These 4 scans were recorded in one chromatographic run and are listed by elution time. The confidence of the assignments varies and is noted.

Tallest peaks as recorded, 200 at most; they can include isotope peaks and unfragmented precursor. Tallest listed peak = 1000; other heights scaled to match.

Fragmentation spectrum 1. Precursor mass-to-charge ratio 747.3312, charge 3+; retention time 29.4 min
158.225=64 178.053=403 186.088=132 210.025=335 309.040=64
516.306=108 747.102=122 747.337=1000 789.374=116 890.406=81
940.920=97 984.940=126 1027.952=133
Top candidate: NASSTSDASSASEQSAQN[Deamidated]GRQR, probability 0.60
Annotation:
516.306  y4
789.374  y15^2
890.406  y17^2
940.920  y18^2
1027.952  y20^2
186.088  b2
747.337  p^3

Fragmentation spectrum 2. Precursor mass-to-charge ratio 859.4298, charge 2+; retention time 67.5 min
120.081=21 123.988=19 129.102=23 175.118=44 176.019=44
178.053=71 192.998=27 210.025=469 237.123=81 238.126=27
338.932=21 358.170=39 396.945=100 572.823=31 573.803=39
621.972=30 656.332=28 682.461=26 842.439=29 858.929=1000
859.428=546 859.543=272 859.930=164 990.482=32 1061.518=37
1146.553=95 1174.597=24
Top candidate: KGGDGQLASQITEEGAR via the M+1 peak, probability 0.90
Monoisotopic mass: 1715.8438 Da
Explained intensity: 57%
Cleavages seen: 5 of 16
Residues whose order the peaks leave open: K1-D4, G5-Q6, S9-A16
Annotation:
175.118  y1
990.482  y9
1061.518  y10
1174.597  y11
358.170  b4
656.332  b7
858.929  p^2
859.428  p^2 13C
859.930  p^2 13C2

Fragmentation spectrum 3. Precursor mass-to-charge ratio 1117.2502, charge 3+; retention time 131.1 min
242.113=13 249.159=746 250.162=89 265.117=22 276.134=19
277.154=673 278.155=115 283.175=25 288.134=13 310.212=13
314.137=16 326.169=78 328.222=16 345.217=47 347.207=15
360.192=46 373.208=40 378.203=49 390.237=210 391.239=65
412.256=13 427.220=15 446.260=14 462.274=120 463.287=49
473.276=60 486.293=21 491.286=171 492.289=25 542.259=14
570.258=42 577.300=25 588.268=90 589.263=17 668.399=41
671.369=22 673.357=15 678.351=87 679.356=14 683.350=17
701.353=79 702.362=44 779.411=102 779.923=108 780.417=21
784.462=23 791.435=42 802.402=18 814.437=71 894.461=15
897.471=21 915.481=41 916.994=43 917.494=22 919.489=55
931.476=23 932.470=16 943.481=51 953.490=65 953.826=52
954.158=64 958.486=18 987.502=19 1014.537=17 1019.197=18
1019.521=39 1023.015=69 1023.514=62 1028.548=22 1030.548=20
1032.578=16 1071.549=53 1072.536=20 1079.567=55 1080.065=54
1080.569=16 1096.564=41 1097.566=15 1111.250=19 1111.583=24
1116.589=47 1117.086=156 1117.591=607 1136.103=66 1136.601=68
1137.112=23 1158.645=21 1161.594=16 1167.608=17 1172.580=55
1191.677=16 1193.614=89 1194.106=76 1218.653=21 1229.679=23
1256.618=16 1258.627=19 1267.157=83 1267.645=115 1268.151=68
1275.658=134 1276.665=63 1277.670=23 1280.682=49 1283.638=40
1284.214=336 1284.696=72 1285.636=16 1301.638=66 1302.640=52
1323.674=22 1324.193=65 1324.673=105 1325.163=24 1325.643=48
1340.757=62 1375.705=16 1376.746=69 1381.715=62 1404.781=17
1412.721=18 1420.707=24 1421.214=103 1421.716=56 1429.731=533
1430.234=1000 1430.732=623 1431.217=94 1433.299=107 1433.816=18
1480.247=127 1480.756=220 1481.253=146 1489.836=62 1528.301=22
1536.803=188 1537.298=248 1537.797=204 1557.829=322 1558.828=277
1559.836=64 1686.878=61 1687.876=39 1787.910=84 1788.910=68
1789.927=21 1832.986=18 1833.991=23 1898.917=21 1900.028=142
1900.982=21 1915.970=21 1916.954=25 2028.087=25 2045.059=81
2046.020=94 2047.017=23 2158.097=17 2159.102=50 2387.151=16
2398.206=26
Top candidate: YILTPDIFDLIEQTEPGKGGEIQITDALMK via the M+1 peak, probability 0.99
Monoisotopic mass: 3347.7211 Da
Explained intensity: 67%
Cleavages seen: 22 of 29
Residues whose order the peaks leave open: Y1-I2, P5-D6, P16-K18, A27-K30
Annotation:
462.274  y4
577.300  y5
678.351  y6
791.435  y7
919.489  y8
1032.578  y9
1161.594  y10
1218.653  y11
1275.658  y12
1557.829  y15
779.411  y15^2
1686.878  y16
1787.910  y17
894.461  y17^2
1915.970  y18
958.486  y18^2
2045.059  y19
1023.015  y19^2
2158.097  y20
1079.567  y20^2
1136.103  y21^2
1193.614  y22^2
1267.157  y23^2
1323.674  y24^2
1429.731  y26^2
1480.247  y27^2
1536.803  y28^2
277.154  b2
390.237  b3
491.286  b4
1258.627  y12-NH3
1898.917  y18-NH3
1420.707  y26-H2O^2
1421.214  y26-NH3^2
1528.301  y28-NH3^2
473.276  b4-H2O
1028.548  b18-H2O^2
249.159  a2
1111.250  p-NH3^3
283.175  int. PGK
310.212  int. ILT-H2O
314.137  int. TPD
326.169  int. PDI
328.222  int. ILT
427.220  int. LTPD
588.268  int. PDIFD
701.353  int. PDIFDL
250.162  a2 13C
278.155  b2 13C
391.239  b3 13C
492.289  b4 13C
679.356  y6 13C
702.362  int. PDIFDL 13C
1023.514  y19^2 13C
1080.065  y20^2 13C
1080.569  y20^2 13C2
1111.583  p-NH3^3 13C
1136.601  y21^2 13C
1137.112  y21^2 13C2
1194.106  y22^2 13C
1276.665  y12 13C
1277.670  y12 13C2
1421.716  y26-NH3^2 13C
1430.234  y26^2 13C
1430.732  y26^2 13C2
1480.756  y27^2 13C
1481.253  y27^2 13C2
1537.298  y28^2 13C
1537.797  y28^2 13C2
1558.828  y15 13C
1559.836  y15 13C2
1687.876  y16 13C
1788.910  y17 13C
1789.927  y17 13C2
2159.102  y20 13C

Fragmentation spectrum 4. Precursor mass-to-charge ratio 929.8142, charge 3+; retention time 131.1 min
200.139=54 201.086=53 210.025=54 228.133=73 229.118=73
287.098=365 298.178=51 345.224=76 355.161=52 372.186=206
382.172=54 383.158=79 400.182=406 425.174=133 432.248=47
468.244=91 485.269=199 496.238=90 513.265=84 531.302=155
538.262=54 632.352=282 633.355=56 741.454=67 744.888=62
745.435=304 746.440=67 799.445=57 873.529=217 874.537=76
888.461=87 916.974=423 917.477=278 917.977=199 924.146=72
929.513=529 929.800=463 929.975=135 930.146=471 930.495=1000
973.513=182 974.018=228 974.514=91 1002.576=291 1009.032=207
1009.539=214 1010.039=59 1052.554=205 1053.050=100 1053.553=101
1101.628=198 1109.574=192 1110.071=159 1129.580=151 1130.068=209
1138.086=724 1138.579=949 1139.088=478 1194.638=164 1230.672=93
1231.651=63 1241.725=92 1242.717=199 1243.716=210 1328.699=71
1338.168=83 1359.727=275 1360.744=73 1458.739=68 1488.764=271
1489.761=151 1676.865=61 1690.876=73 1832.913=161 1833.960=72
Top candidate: IN[Deamidated]GNIGNSALGSSIEEEVEKLTWGIR, probability 0.85
Monoisotopic mass: 2786.4087 Da
Explained intensity: 65%
Cleavages seen: 19 of 25
Residues whose order the peaks leave open: I1-N2, G3-N4, S12-I14, G24-R26
Annotation:
345.224  y3
531.302  y4
632.352  y5
745.435  y6
873.529  y7
1002.576  y8
1101.628  y9
1230.672  y10
1359.727  y11
1488.764  y12
744.888  y12^2
888.461  y15^2
916.974  y16^2
973.513  y17^2
1009.032  y18^2
1052.554  y19^2
1109.574  y20^2
1138.086  y21^2
229.118  b2
400.182  b4
513.265  b5
1129.580  y21-NH3^2
382.172  b4-H2O
383.158  b4-NH3
496.238  b5-NH3
372.186  a4
485.269  a5
200.139  int. NI-CO
228.133  int. NI
287.098  int. N[Deamidated]GN
633.355  y5 13C
746.440  y6 13C
874.537  y7 13C
917.477  y16^2 13C
917.977  y16^2 13C2
974.018  y17^2 13C
974.514  y17^2 13C2
1009.539  y18^2 13C
1010.039  y18^2 13C2
1053.050  y19^2 13C
1053.553  y19^2 13C2
1110.071  y20^2 13C
1138.579  y21^2 13C
1139.088  y21^2 13C2
1489.761  y12 13C

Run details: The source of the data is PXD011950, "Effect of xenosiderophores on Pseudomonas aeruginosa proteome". Material from Pseudomonas aeruginosa PAO1 was analysed. Protein digestion was performed with trypsin. Acquired on Q Exactive.